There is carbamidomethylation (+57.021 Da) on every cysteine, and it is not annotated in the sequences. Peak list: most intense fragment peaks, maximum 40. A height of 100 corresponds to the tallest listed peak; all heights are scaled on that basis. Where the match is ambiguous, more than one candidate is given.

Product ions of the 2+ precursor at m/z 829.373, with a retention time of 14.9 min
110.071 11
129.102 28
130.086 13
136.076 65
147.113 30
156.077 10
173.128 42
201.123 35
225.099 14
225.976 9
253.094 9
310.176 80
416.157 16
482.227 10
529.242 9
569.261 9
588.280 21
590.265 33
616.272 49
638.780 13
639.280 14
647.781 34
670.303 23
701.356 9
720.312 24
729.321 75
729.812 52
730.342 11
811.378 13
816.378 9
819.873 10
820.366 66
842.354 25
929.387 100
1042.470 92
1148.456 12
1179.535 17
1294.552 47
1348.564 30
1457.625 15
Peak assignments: y1 +K = 147.113 | y2 +Y = 310.176 | y4 +GD = 482.227 | y5 +S = 569.261 | y6 +T = 670.303 | y8 +GD = 842.354 | y9 +S = 929.387 | y10 +I = 1042.470 | y11 +H = 1179.535 | y11 2+ = 590.265 | y12 +N(+0.98) = 1294.552 | y12 2+ = 647.781 | y13 +Y = 1457.625 | y13 2+ = 729.321 | b2 +SL = 201.123 | b5 +YN(+0.98)H = 616.272 | b7 +IS = 816.378 | b13 = 1348.564 | y1-H2O = 129.102 | y1-NH3 = 130.086 | y12-H2O 2+ = 638.780 | y13-H2O 2+ = 720.312 | a2 = 173.128 | a5 = 588.280 | prec-H2O 2+ = 820.366 | internal N(+0.98)H-CO = 225.099 | internal N(+0.98)H = 253.094 | internal YN(+0.98)H = 416.157 | internal LYN(+0.98)H = 529.242 | imm. H = 110.071 | imm. Y = 136.076 | y12-H2O 2+ M+1 = 639.280
Interpretation: SLYN(+0.98)HISGDTSGDYK, probability 99%
Mods: deamidation on N4; Molecular formula: C71H104N18O28; Monoisotopic mass: 1656.7267 Da; Matched intensity: 89%; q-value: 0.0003; Stretches of unproven order: S1-L2, G8-D9, G12-D13

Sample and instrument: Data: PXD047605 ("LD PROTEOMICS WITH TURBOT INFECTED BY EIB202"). The sample was sourced from Scophthalmus maximus. Sample conditions: material: liver lipid droplets; time: 48 hours post-injection; treatment: PBS injection (control). Protease for the digest: trypsin. Acquisition details: instrument Q Exactive HF, fragmentation HCD.